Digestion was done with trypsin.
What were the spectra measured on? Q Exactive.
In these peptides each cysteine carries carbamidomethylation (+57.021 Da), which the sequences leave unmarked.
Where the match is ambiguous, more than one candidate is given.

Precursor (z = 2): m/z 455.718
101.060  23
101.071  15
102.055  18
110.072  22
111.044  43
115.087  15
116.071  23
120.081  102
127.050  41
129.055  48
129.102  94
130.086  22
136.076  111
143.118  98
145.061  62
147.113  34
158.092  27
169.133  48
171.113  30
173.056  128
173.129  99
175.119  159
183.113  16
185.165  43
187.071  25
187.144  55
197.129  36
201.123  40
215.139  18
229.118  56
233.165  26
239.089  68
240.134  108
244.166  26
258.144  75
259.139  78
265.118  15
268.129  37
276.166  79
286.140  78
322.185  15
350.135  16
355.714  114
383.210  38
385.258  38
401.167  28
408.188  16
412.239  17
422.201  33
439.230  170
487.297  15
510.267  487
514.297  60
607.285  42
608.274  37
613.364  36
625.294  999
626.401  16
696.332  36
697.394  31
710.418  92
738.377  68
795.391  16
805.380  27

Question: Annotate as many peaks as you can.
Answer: 175.119 is y1 +R, 276.166 is y2 +T, 439.230 is y3 +Y, 510.267 is y4 +A, 625.294 is y5 +D, 738.377 is y6 +L, 173.056 is b2 +DG, 286.140 is b3 +L, 401.167 is b4 +D, 158.092 is y1-NH3, 259.139 is y2-NH3, 422.201 is y3-NH3, 607.285 is y5-H2O, 268.129 is b3-H2O, 145.061 is a2, 258.144 is a3, 143.118 is int(GL-CO), 171.113 is int(GL), 187.071 is int(DA), 201.123 is int(LD-CO), 229.118 is int(LD), 265.118 is int(YT), 350.135 is int(DAY), 136.076 is imm Y

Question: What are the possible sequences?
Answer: DGLDAYTR
How sure: near certain
Also possible: none close

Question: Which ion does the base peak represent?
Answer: At m/z 625.294: y5, corresponding to the last 5 residues (DAYTR), charge 1+.